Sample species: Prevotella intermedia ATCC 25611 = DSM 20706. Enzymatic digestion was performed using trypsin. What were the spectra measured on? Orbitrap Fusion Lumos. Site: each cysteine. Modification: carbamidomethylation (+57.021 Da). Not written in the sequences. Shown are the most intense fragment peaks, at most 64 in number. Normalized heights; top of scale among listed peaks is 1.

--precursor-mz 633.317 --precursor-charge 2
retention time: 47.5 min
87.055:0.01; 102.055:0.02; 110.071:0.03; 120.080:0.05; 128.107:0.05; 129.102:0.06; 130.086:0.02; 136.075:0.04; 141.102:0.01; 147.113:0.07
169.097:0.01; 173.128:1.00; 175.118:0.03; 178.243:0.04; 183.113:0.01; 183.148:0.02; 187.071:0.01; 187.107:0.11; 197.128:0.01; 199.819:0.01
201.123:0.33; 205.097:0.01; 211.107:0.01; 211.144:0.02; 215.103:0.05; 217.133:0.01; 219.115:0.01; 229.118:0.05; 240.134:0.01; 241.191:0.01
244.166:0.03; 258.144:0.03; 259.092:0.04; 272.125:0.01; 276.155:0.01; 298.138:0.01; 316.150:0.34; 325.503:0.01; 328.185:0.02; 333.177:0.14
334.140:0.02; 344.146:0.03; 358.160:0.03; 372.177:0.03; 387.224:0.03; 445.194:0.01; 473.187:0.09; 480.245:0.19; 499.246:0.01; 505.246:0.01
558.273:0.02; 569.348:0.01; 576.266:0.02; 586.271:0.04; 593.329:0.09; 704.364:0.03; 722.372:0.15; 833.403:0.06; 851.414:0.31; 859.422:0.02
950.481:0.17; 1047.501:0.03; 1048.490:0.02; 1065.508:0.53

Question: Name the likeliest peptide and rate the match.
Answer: SLDVEELFGEK
P(correct): 99%

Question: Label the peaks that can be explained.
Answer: 102.055 (Imm-E) | 120.080 (Imm-F) | 129.102 (y1-H2O) | 130.086 (y1-NH3) | 147.113 (y1) | 173.128 (a2) | 183.113 (b2-H2O) | 187.071 (int. GE) | 187.107 (int. DV-CO) | 201.123 (b2) | 205.097 (int. FG) | 215.103 (int. DV) | 229.118 (int. LD) | 258.144 (y2-H2O) | 259.092 (int. EE) | 276.155 (y2) | 298.138 (b3-H2O) | 316.150 (b3) | 328.185 (int. LDV) | 333.177 (y3) | 334.140 (int. FGE) | 344.146 (int. DVE) | 358.160 (int. VEE) | 372.177 (int. EEL) | 473.187 (int. DVEE) | 480.245 (y4) | 593.329 (y5) | 704.364 (y6-H2O) | 722.372 (y6) | 833.403 (y7-H2O) | 851.414 (y7) | 950.481 (y8) | 1047.501 (y9-H2O) | 1048.490 (y9-NH3) | 1065.508 (y9)

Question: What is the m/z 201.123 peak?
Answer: m/z 201.123 = b2; the first 2 residues (SL), charge 1+.

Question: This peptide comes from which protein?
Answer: Peptidase M20 (CTI16_11100, A0A0T7APY7), residues 273 to 283; it is shared, with other genes numbering 6.

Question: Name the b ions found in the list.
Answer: b2 and b3.

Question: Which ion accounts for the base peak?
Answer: m/z 173.128 is identified as a2, representing the first 2 residues (SL), charge 1+, minus CO.